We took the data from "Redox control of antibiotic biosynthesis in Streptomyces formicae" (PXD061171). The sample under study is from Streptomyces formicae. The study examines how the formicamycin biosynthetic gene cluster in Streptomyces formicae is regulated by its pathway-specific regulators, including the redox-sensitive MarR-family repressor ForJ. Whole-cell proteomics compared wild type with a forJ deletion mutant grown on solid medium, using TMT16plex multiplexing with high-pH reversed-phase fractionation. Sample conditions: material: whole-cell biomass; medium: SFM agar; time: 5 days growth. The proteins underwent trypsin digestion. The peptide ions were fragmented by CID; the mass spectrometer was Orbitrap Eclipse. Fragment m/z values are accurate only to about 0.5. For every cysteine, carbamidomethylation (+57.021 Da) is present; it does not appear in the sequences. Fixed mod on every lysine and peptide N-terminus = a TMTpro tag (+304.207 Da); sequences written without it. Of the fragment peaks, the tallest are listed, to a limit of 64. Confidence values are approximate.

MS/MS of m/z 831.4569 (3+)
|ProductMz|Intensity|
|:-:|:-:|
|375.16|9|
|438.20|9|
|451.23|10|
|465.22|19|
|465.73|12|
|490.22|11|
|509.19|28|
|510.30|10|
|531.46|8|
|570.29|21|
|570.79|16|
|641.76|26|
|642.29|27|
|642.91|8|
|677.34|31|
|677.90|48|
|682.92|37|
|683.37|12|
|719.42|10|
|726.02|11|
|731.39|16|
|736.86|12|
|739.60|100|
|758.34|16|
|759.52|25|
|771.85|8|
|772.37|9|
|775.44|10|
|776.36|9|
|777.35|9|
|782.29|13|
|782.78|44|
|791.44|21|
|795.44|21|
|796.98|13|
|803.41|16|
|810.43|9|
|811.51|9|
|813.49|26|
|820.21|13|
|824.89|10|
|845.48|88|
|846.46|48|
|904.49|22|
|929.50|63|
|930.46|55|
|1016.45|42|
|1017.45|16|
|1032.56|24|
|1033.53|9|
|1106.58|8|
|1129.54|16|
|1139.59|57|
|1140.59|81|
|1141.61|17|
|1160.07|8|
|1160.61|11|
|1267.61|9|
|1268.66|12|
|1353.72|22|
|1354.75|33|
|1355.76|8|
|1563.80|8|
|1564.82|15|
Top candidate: LLGEQPPWGAPIPTQEWLR
Assignment confidence: highly likely, 90%
Other possibilities: nothing close
PTMs: only the fixed ones
Elemental formula: C111[13C]7H179N27[15N]2O30
Share of listed intensity explained: 34%
Source protein: Metal-dependent hydrolase (KY5_3994, A0A291QBK6)
Residues: 120-138
Fragment ions:
* 731.39 = y(5)
* 929.50 = y(7) +PT
* 465.22 = y(7)++
* 1139.59 = y(9) +PI
* 570.79 = y(9)++
* 1267.61 = y(11) +GA
* 824.89 = y(14)++ +PPW
* 531.46 = b(2) +LL
* 845.48 = b(5) +GEQ
* 642.29 = b(9)++
* 1353.72 = b(10) +A
* 677.34 = b(10)++
* 726.02 = b(11)++ +P
* 1563.80 = b(12) +I
* 782.78 = b(12)++
* 1160.07 = b(18)++
* 846.46 = b(5) 13C